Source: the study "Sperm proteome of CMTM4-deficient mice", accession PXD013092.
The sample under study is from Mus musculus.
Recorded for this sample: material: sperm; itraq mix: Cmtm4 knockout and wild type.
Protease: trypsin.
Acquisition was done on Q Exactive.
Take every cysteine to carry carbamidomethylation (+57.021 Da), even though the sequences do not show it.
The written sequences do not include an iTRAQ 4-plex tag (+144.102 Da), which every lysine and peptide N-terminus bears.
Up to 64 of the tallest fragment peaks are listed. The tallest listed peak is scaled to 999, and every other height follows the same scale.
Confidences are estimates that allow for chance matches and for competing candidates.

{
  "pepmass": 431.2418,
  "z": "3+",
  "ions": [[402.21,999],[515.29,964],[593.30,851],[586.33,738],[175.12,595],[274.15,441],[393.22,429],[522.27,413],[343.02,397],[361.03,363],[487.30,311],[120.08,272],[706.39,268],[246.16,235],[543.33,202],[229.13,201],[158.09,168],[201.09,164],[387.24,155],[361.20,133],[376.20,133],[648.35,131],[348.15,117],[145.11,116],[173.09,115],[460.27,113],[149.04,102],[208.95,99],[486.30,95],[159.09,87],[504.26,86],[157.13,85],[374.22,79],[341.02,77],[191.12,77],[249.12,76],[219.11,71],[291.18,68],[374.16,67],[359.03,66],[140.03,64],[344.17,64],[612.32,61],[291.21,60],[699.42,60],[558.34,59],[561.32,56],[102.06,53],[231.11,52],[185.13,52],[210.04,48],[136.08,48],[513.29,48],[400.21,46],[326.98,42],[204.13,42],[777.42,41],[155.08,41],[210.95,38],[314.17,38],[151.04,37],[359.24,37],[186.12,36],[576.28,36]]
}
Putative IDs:
1. EQLAIAEFAR | very high
Modifications: only the fixed ones
Chemical formula: C55[13C]3H94N15[15N]O17
Calculated mass: 1290.7054 Da
Precursor mass error: -1.4 ppm
Backbone bonds with an ion: 9 of 9
From protein: T-complex protein 1 subunit alpha (Tcp1, P11983)
Order not shown by the fragments: none
Peak annotations: 102.06 = imm. E; 120.08 = imm. F; 145.11 = cleaved tag; 157.13 = int LA-CO; 158.09 = y1-NH3; 173.09 = int AE-CO; 175.12 = y1; 185.13 = int LA; 191.12 = int FA-CO; 201.09 = int AE; 219.11 = int FA; 229.13 = y2-NH3; 246.16 = y2; 274.15 = b1; 314.17 = int IAE; 348.15 = int AEF; 374.22 = a2; 376.20 = y3-NH3; 393.22 = y3; 402.21 = b2; 487.30 = a3; 504.26 = y4-H2O; 515.29 = b3; 522.27 = y4; 558.34 = a4; 576.28 = y5-NH3; 586.33 = b4; 593.30 = y5; 699.42 = b5; 706.39 = y6; 777.42 = y7